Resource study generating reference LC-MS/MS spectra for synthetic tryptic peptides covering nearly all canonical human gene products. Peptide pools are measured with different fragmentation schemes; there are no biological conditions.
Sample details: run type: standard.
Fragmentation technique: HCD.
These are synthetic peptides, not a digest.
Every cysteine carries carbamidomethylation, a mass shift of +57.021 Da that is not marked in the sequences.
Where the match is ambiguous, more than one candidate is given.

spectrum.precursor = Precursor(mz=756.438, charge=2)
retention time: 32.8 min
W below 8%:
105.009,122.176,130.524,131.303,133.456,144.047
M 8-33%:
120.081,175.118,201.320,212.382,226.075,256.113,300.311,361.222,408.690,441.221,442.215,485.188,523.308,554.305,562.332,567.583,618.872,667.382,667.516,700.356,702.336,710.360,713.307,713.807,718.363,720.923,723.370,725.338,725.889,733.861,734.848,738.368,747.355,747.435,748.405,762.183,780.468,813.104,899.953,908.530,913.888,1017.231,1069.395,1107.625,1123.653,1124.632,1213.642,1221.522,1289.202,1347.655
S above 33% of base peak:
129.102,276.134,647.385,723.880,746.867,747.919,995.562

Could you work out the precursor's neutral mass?
From (m/z − 1.00728) × 2 we get 1510.861 Da.

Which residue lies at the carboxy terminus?
R (arginine).

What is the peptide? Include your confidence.
AFGLKSQLIIHER
Conf.: 0.99

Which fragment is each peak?
120.08 = imm(F), 175.12 = y1, 276.13 = b3, 441.22 = y3, 554.31 = y4, 562.33 = y9²⁺, 618.87 = y10²⁺, 647.39 = y11²⁺, 667.38 = y5, 720.92 = y12²⁺, 747.44 = parent-H2O²⁺, 747.92 = parent-NH3²⁺, 780.47 = y6, 908.53 = y7, 995.56 = y8, 1123.65 = y9

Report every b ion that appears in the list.
b3.

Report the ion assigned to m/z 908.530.
m/z 908.530 is identified as y7, representing the last 7 residues (QLIIHER), charge 1+.